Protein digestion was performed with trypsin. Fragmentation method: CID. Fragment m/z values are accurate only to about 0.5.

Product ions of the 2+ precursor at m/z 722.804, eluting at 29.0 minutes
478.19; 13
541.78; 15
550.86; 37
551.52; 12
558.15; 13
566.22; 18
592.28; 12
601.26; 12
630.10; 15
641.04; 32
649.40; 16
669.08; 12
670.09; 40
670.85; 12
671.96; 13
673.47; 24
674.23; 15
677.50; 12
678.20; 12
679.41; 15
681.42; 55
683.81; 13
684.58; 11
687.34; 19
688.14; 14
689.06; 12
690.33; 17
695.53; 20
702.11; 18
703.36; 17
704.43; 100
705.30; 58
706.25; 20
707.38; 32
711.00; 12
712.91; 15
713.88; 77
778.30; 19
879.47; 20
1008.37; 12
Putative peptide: GTDYETADGTC[+57.0215]VR
Chance of being right: 90%
Elemental formula: C57H89N17O25S; Explained intensity: 23%; Cleavages seen: 5 of 12; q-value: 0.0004
Fragment matches: 713.88 [p-H2O++], 707.38 [y6], 879.47 [y8], 778.30 [y7], 566.22 [b5], 690.33 [y6-NH3], 592.28 [y5], 1008.37 [y9]